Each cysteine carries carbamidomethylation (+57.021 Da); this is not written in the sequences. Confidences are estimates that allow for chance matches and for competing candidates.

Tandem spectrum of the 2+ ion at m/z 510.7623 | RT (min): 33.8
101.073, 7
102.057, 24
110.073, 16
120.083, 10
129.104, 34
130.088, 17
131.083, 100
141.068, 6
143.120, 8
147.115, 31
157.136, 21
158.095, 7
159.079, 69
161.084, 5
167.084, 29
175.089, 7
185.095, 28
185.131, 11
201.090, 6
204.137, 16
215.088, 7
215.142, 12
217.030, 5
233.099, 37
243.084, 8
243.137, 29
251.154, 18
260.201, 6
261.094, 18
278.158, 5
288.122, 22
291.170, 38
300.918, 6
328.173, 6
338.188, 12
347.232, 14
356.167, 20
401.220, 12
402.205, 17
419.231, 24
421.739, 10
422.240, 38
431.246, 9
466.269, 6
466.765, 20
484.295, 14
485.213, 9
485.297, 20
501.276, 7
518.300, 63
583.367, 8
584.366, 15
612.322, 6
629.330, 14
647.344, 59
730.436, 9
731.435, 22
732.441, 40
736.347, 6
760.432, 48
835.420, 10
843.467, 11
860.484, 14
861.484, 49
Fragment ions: 518.300 [y5], 647.344 [y6], 760.432 [y7], 291.170 [y3], 233.099 [a2], 129.104 [y1-H2O], 147.115 [y1], 102.057 [a1], 419.231 [y4], 356.167 [b3-H2O], 261.094 [b2], 402.205 [y4-NH3], 130.088 [y1-NH3], 204.137 [y2], 629.330 [y6-H2O], 401.220 [y4-H2O], 485.213 [b4-H2O], 243.084 [b2-H2O], 501.276 [y5-NH3], 101.073 [Imm-Q]
First choice: EMLEVQSGK
ID confidence: 99%
PTMs: none
Chemical formula: C42H73N11O16S
Calculated mass: 1019.4957 Da
Intensity explained: 40%
Bonds covered: 7 of 8
Source protein: FCD domain-containing protein (RAK27_13080, A0AAW9K8M6)
Protein positions: 87-95
Protein's organism: Carnobacterium maltaromaticum
Another precursor seems to contribute: SAEFVHSLK, 2+, precursor 509.28. Ions: 159.079 [b2], 260.201 [y2], 288.122 [b3], 347.232 [y3], 484.295 [y4], 583.367 [y5], 730.436 [y6]

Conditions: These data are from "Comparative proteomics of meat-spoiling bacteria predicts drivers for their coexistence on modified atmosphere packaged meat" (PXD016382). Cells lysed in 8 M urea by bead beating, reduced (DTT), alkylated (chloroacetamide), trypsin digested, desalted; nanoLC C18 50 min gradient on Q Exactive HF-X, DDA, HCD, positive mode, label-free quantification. Conditions of this sample: material: bacterial cells; medium: meat simulation medium; time: exponential growth phase. The proteins were cleaved with trypsin. These are HCD spectra acquired on Q Exactive HF-X.